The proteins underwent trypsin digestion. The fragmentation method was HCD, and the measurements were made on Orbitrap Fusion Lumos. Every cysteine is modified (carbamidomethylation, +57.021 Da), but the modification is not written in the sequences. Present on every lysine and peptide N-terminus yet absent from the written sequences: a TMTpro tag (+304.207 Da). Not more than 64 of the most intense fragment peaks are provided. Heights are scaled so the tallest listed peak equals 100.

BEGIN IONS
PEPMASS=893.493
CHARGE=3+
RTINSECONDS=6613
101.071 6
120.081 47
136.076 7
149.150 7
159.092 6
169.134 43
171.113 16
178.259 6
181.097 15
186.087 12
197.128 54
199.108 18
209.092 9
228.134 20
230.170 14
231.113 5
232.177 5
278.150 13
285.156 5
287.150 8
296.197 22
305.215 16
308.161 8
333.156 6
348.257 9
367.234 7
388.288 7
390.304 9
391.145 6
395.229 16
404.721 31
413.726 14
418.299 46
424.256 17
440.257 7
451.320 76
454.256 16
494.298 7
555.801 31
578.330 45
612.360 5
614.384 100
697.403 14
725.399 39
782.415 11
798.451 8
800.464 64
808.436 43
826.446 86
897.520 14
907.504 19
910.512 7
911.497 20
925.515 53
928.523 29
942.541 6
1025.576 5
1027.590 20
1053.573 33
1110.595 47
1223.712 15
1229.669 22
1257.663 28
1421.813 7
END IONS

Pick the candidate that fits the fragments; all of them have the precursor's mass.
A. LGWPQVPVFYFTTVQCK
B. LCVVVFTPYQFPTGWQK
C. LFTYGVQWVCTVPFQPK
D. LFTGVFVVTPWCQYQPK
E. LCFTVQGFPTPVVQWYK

The answer is E, LCFTVQGFPTPVVQWYK. Totals of matched b and y ions: 2 for A, 3 for B, 3 for C, 2 for D and 16 for E.

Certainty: 99%
Matched peaks: 614.384 (y2), 826.446 (b4), 451.320 (y1), 800.464 (y3), 197.128 (int PV), 925.515 (b5), 1110.595 (b7), 120.081 (imm. F), 418.299 (b1), 578.330 (b2), 169.134 (int PV-CO), 808.436 (b4-H2O), 725.399 (b3), 1053.573 (b6), 928.523 (y4), 1257.663 (b8), 296.197 (int PVV), 1229.669 (a8), 1027.590 (y5), 911.497 (y4-NH3), 228.134 (int VQ), 907.504 (b5-H2O), 199.108 (int PT), 424.256 (int PVVQ), 305.215 (cleaved tag), 171.113 (int PT-CO), 395.229 (int PTPV), 1223.712 (y7), 181.097 (int PT-H2O), 697.403 (a3), 897.520 (a5), 186.087 (int QG), 390.304 (a1), 798.451 (a4), 910.512 (y4-H2O), 1421.813 (y9), 136.076 (imm. Y), 494.298 (int PTPVV), 333.156 (int QGF), 159.092 (imm. W), 101.071 (imm. Q), 285.156 (int VQG), 1025.576 (a6), 612.360 (y7^2)